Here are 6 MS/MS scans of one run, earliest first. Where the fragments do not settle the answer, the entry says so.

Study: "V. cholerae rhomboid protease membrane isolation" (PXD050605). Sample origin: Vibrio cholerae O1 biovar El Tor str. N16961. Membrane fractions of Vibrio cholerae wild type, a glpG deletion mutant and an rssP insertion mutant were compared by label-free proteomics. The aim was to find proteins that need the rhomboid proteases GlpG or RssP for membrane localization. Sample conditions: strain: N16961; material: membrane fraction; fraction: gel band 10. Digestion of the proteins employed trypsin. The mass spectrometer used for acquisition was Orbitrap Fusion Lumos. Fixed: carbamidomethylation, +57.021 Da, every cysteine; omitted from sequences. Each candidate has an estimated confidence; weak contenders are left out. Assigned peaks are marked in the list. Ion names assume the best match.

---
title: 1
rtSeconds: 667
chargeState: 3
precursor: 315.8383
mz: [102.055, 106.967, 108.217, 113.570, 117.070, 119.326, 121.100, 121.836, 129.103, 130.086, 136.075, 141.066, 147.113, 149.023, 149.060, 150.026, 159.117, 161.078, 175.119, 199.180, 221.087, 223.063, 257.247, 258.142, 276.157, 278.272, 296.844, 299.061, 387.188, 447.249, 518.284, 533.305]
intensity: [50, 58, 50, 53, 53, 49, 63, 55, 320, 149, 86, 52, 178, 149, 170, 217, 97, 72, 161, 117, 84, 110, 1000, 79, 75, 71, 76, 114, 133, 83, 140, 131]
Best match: not identified

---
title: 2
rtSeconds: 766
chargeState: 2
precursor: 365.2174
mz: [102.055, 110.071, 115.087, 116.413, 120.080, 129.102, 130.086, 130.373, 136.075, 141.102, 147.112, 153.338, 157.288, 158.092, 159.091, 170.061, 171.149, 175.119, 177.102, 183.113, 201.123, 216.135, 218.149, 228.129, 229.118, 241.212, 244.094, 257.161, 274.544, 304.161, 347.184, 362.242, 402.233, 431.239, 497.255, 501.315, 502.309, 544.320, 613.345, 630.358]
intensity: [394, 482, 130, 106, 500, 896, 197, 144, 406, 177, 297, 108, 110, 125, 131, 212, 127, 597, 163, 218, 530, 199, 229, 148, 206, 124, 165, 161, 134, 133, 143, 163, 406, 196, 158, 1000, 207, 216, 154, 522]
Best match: unknown

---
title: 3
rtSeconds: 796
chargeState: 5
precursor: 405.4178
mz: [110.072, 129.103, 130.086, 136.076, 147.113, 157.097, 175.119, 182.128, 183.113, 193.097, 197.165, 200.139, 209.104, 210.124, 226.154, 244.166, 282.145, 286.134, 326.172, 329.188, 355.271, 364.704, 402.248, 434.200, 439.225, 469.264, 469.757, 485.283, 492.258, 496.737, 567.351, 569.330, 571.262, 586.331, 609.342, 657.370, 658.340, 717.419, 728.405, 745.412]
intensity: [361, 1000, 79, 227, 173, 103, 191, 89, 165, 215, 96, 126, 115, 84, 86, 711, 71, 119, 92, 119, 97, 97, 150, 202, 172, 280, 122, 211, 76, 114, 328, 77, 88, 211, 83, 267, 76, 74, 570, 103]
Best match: not identified

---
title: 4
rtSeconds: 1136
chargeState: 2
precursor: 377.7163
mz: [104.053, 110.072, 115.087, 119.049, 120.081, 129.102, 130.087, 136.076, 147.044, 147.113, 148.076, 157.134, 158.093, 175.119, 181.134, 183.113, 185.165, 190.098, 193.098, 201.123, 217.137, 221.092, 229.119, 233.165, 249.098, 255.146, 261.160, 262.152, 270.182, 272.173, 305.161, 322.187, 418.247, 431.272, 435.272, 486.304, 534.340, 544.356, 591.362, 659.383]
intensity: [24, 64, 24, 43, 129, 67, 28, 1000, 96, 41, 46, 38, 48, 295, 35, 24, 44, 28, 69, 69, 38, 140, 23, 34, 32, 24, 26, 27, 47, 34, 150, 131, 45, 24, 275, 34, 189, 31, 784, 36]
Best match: no confident match

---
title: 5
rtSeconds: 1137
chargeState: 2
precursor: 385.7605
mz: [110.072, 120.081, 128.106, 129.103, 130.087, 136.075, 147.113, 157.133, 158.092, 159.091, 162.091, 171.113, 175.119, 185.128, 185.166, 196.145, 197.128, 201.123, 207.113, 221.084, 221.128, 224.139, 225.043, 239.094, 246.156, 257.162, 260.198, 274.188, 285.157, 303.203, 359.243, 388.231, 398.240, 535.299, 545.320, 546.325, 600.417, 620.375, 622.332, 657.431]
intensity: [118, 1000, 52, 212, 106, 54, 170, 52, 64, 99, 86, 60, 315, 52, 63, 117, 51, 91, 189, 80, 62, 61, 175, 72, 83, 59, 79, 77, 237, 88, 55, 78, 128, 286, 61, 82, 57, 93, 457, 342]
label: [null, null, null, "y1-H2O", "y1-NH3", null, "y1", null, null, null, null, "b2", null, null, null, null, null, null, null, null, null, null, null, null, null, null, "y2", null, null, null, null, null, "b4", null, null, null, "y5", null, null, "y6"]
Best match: IGVQLLK (medium)

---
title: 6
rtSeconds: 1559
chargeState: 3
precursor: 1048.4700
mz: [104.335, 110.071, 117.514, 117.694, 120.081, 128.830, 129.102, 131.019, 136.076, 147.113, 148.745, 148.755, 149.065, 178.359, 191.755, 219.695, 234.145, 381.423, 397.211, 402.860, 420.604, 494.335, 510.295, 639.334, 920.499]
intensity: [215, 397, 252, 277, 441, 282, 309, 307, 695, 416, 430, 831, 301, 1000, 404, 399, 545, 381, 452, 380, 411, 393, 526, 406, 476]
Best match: not identified